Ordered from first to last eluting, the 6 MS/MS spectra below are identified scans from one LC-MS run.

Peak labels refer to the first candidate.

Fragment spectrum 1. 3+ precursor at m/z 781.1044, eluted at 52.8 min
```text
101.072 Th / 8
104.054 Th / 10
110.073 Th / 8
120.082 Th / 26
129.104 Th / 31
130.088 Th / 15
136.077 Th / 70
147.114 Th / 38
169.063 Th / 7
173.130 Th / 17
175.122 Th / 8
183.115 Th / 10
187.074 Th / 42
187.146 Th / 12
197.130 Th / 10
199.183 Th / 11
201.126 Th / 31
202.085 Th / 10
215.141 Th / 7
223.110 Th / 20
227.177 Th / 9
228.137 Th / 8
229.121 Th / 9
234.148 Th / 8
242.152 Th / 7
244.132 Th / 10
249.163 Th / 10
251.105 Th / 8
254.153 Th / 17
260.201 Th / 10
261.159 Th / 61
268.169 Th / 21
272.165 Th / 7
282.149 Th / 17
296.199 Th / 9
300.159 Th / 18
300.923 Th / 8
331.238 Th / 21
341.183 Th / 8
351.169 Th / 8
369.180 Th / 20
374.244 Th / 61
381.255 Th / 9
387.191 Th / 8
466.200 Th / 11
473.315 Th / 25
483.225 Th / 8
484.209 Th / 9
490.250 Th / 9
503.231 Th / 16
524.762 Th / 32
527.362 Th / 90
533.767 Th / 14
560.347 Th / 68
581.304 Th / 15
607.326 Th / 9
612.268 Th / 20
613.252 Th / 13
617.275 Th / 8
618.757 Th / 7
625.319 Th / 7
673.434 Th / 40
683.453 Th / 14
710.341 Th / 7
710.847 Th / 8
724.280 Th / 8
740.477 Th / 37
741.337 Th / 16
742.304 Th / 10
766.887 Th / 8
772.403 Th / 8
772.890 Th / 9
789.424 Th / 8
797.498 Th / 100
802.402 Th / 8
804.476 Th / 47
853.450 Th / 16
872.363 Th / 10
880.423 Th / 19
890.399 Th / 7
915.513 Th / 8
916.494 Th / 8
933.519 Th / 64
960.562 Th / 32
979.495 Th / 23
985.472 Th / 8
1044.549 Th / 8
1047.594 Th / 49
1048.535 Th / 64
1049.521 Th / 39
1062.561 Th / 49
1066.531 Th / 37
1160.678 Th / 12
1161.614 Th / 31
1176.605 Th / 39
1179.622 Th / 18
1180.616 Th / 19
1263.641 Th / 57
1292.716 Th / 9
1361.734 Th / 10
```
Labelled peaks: H immonium 110.07 | y1-H2O 129.10 | y1-NH3 130.09 | Y immonium 136.08 | y1 147.11 | b3 242.15 | internal-GVP 254.15 | y2 260.20 | internal-PVA 268.17 | internal-VPV 296.20 | y3 331.24 | internal-PVAL 381.26 | b10^2+ 490.25 | b11-H2O^2+ 524.76 | y5 527.36 | b11^2+ 533.77 | b12-H2O^2+ 581.30 | b6 607.33 | y7 683.45 | y8 740.48 | y9 797.50 | b9 880.42 | y10 960.56 | b10 979.50 | y11 1047.59 | b11 1066.53 | y12 1160.68 | b12 1179.62 | b12 isotope 1180.62
Likeliest peptide: AAVVHEGTDVSIISYGGGVPVALK as its M+2 isotope (very strong)
Theoretical neutral mass: 2338.2533 Da | Backbone bonds with an ion: 15 of 23 | Protein's organism: Leuconostoc gelidum

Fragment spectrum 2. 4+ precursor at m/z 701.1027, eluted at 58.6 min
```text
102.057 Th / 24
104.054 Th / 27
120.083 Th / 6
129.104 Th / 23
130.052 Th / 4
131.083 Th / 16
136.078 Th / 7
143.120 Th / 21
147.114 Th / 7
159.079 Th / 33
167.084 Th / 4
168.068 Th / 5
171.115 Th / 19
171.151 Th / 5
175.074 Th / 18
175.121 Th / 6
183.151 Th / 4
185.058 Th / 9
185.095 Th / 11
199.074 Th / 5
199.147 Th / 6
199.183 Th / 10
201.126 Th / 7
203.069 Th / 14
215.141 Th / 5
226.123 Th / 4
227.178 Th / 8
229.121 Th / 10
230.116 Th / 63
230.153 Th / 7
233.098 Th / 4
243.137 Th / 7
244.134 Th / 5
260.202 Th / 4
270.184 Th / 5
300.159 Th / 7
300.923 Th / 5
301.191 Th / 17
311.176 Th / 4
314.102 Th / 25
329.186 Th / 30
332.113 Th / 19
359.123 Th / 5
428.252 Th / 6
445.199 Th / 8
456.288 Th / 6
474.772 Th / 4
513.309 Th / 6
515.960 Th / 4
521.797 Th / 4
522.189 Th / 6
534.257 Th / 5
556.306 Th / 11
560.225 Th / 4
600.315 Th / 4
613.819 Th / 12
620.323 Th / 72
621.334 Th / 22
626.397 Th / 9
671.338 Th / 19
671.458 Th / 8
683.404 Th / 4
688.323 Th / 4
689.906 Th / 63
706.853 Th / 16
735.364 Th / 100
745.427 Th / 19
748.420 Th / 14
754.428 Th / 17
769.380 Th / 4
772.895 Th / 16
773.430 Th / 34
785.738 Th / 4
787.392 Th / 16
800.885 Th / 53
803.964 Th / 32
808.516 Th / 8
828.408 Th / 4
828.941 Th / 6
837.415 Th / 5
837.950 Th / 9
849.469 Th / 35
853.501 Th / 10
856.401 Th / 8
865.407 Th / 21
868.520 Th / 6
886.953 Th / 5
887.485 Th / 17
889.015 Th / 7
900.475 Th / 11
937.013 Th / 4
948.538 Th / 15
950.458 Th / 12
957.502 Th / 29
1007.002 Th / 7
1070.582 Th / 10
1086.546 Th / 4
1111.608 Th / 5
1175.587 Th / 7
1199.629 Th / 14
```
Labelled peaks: E immonium 102.06 | M immonium 104.05 | F immonium 120.08 | Y immonium 136.08 | internal-LG-CO 143.12 | internal-LG 171.12 | a2 175.07 | y1 175.12 | b2-H2O 185.06 | internal-VT 201.13 | b2 203.07 | internal-EI-CO 215.14 | internal-ID 229.12 | internal-TK 230.15 | internal-EI 243.14 | internal-DK 244.13 | internal-VLG 270.18 | internal-GLE 300.16 | b3-H2O 314.10 | b3 332.11 | internal-GADD 359.12 | b4 445.20 | internal-IDKV 456.29 | y8^2+ 474.77 | y14^3+ 534.26 | y9^2+ 556.31 | b5 560.23 | b11^2+ 600.32 | y10^2+ 613.82 | y5 620.32 | y11^2+ 671.34 | b6 688.32 | y12^2+ 706.85 | y13^2+ 735.36 | y6 748.42 | b7-H2O 769.38 | y21^3+ 785.74 | b7 787.39 | y14^2+ 800.89 | y7 849.47 | y15-H2O^2+ 856.40 | y15^2+ 865.41 | b8 900.48 | y8 948.54 | y17^2+ 950.46 | b9 957.50 | y18^2+ 1007.00 | b10 1070.58 | y9 1111.61 | b11 1199.63
Likeliest peptide: DSEIDKVLGLEMGADDYVTKPFSNR as its M+2 isotope (very strong)
Theoretical neutral mass: 2798.3433 Da | Backbone bonds with an ion: 20 of 24 | Protein's organism: Leuconostoc gelidum

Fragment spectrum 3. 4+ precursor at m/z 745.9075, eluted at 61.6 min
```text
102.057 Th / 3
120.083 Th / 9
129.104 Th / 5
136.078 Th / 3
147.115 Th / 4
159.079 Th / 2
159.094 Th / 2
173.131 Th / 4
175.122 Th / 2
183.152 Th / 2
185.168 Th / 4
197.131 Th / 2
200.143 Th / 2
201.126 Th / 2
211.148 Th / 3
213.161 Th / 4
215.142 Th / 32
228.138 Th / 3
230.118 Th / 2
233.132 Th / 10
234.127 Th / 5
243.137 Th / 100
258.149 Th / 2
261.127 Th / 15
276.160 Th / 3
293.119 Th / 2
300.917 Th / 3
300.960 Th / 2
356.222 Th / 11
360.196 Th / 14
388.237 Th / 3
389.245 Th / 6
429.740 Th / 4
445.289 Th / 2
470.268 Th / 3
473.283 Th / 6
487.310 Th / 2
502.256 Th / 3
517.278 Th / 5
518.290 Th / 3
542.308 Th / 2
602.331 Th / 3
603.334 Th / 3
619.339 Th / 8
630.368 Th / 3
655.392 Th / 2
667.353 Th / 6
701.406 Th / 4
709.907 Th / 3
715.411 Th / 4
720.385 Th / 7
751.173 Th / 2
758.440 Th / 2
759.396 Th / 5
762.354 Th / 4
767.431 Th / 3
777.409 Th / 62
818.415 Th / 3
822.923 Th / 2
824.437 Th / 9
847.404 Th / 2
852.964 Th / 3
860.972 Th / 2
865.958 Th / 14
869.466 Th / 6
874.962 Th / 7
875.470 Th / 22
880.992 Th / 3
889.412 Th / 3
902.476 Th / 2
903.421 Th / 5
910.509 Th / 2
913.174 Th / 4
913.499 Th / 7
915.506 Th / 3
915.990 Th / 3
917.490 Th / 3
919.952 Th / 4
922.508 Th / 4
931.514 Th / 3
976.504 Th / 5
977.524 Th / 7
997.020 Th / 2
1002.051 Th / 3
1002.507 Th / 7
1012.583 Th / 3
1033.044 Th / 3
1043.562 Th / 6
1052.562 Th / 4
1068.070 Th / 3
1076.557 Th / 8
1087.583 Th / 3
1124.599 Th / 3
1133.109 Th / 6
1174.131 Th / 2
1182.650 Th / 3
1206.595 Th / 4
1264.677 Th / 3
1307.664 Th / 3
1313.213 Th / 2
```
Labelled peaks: E immonium 102.06 | y1-H2O 129.10 | Y immonium 136.08 | y1 147.12 | internal-TG 159.08 | internal-LS-CO 173.13 | internal-IP-CO 183.15 | internal-VL-CO 185.17 | internal-LS 201.13 | internal-IP 211.15 | internal-VL 213.16 | a2 215.14 | internal-PY-CO 233.13 | b2 243.14 | y2-H2O 258.15 | internal-PY 261.13 | y2 276.16 | b3 356.22 | internal-PYV 360.20 | y3 389.25 | y8-H2O^2+ 429.74 | internal-IPYV 473.28 | y4 518.29 | y5 619.34 | b6 715.41 | y6 720.39 | y7-H2O 759.40 | y7 777.41 | y16^2+ 822.92 | y25^3+ 875.47 | y26^3+ 913.17 | y18^2+ 919.95 | y19^2+ 976.50 | y9 977.52 | b19^2+ 1002.05 | y20^2+ 1033.04 | b20-H2O^2+ 1043.56 | b20^2+ 1052.56 | y21^2+ 1076.56 | y22-NH3^2+ 1124.60 | y22^2+ 1133.11 | y23-NH3^2+ 1174.13 | y23^2+ 1182.65 | y12 1206.60 | y13 1307.66
Likeliest peptide: IEIPYVLSILGHHSLTGGDTVGTTELEK as its M+1 isotope (very strong)
Theoretical neutral mass: 2978.5601 Da | Backbone bonds with an ion: 20 of 27

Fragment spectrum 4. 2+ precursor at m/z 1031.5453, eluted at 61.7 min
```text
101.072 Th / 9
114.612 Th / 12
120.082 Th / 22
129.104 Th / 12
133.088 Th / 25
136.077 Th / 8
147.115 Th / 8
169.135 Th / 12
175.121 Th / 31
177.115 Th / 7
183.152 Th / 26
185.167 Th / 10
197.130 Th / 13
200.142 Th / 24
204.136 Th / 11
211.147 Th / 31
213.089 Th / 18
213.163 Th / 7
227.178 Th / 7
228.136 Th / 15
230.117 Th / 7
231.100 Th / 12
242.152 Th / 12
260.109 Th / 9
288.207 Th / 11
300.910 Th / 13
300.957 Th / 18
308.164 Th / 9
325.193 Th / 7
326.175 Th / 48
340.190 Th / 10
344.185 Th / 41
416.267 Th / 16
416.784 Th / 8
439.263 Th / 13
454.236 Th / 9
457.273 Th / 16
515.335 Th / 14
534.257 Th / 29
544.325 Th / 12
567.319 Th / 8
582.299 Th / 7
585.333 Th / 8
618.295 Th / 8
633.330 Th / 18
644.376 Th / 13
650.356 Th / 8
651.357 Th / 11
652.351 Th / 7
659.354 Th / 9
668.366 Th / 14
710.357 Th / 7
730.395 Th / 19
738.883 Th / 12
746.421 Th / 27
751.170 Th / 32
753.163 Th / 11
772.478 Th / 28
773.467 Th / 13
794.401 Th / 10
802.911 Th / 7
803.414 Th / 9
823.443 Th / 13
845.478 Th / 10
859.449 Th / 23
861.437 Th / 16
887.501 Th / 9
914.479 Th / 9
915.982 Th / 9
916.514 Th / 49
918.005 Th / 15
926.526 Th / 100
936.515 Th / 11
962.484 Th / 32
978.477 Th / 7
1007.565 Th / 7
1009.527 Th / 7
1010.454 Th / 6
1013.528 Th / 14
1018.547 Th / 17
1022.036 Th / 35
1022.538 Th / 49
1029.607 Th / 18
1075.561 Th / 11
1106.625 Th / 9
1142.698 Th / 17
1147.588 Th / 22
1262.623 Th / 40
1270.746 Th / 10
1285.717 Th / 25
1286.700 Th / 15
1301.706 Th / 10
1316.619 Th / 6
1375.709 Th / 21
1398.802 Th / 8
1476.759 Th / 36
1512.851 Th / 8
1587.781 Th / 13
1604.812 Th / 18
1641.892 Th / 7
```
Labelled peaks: Q immonium 101.07 | y1 175.12 | b2-H2O 213.09 | b2 231.10 | y2 288.21 | b3-H2O 326.18 | b3 344.19 | y3 416.27 | b4-H2O 439.26 | b4 457.27 | y4 515.34 | b5-H2O 567.32 | b5 585.33 | y5 644.38 | b6-H2O 668.37 | y12^2+ 738.88 | y6 772.48 | y13-NH3^2+ 794.40 | y13^2+ 802.91 | y13^2+ isotope 803.41 | y14^2+ 859.45 | y7 887.50 | y15^2+ 915.98 | y8 1018.55 | p-H2O^2+ 1022.04 | p-NH3^2+ 1022.54 | y9 1147.59 | y10 1262.62 | y11 1375.71 | y12 1476.76 | y13-NH3 1587.78 | y13 1604.81
Likeliest peptide: ETLLQTIDEMDKEVQIR as its M+1 isotope (very strong)
Theoretical neutral mass: 2060.0460 Da | Backbone bonds with an ion: 15 of 16

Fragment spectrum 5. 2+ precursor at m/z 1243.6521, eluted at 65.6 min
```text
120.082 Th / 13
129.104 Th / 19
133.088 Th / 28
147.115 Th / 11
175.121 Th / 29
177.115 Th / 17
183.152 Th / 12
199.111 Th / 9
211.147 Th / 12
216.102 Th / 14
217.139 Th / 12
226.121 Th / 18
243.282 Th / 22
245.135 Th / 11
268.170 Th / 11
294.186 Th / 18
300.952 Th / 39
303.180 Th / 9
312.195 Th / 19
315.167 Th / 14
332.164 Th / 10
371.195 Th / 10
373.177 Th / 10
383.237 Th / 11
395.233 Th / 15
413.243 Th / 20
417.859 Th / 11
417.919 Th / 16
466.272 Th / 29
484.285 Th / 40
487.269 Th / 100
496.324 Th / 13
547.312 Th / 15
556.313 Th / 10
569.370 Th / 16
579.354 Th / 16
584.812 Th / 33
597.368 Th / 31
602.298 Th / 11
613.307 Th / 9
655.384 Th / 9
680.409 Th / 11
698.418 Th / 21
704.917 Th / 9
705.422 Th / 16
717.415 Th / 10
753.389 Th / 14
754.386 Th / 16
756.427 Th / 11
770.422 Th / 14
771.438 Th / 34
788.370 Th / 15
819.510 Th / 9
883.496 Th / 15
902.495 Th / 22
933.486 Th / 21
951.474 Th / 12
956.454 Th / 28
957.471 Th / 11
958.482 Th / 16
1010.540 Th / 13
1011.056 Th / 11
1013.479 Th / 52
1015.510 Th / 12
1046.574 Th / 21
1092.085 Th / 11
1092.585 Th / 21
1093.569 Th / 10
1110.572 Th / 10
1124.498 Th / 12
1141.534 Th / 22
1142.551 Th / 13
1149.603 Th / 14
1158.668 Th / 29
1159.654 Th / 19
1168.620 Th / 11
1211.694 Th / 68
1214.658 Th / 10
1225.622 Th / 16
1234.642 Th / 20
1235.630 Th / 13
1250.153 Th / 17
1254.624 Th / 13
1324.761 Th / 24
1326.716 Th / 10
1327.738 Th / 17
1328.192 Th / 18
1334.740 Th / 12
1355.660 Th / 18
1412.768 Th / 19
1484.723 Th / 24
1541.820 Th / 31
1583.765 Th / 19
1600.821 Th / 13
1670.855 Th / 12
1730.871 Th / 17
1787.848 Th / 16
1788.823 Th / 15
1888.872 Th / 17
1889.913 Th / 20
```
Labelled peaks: F immonium 120.08 | y1 175.12 | b2 199.11 | internal-GPA 226.12 | b3-H2O 294.19 | b3 312.20 | internal-PLTA 383.24 | b4-H2O 395.23 | b4 413.24 | b5-H2O 466.27 | b5 484.29 | y4 487.27 | a6 569.37 | b6-H2O 579.35 | b6 597.37 | y5 602.30 | b7-H2O 680.41 | b7 698.42 | y7 788.37 | b9 902.50 | y9 956.45 | y10 1013.48 | y11-NH3 1124.50 | y11 1141.53 | p-NH3^2+ 1234.64 | y12 1254.62 | y13 1355.66 | y14 1484.72 | y15 1583.77 | y16 1730.87 | y17 1787.85
Likeliest peptide: TPLTAITGFVETLQGPAGEDPNTR as its M+1 isotope (very strong)
Theoretical neutral mass: 2484.2496 Da | Backbone bonds with an ion: 18 of 23

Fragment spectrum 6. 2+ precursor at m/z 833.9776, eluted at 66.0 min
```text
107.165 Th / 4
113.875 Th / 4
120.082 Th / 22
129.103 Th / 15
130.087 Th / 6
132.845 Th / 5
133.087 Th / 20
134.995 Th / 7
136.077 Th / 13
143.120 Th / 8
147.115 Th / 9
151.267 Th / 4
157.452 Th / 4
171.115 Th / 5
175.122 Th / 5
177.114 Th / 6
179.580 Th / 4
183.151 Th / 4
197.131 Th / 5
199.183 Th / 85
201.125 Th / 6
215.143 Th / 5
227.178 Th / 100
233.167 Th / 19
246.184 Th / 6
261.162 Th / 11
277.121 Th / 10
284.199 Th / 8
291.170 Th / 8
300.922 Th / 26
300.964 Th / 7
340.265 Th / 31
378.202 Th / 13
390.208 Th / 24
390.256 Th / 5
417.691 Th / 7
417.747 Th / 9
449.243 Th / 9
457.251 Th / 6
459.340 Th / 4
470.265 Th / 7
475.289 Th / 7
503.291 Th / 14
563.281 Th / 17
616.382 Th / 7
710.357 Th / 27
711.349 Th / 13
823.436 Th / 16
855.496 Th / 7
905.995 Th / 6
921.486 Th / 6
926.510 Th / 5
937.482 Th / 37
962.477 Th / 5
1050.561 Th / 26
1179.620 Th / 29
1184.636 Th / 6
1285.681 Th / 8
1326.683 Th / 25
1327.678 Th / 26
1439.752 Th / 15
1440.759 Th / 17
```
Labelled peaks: F immonium 120.08 | y1-H2O 129.10 | y1-NH3 130.09 | y1 147.12 | a2 199.18 | b2 227.18 | internal-LF-CO 233.17 | internal-LF 261.16 | internal-FE 277.12 | y3 291.17 | b3 340.27 | y4 378.20 | internal-LFE 390.21 | y5 449.24 | internal-EINL 470.27 | internal-ILFE 503.29 | y6 563.28 | b5 616.38 | y7 710.36 | y8 823.44 | y9 937.48 | y10 1050.56 | y11 1179.62 | y12 1326.68 | y12 isotope 1327.68 | y13 1439.75 | y13 isotope 1440.76
Likeliest peptide: IILFEINLFNASGSK as its M+1 isotope (very strong)
Theoretical neutral mass: 1664.9138 Da | Backbone bonds with an ion: 12 of 14 | Protein's organism: Leuconostoc gelidum

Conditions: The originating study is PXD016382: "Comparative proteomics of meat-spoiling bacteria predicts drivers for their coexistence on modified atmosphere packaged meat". The sample: material: bacterial cells; medium: meat simulation medium; time: exponential growth phase. For digestion, trypsin was used. Mass spectrometer Q Exactive HF-X, fragmentation HCD.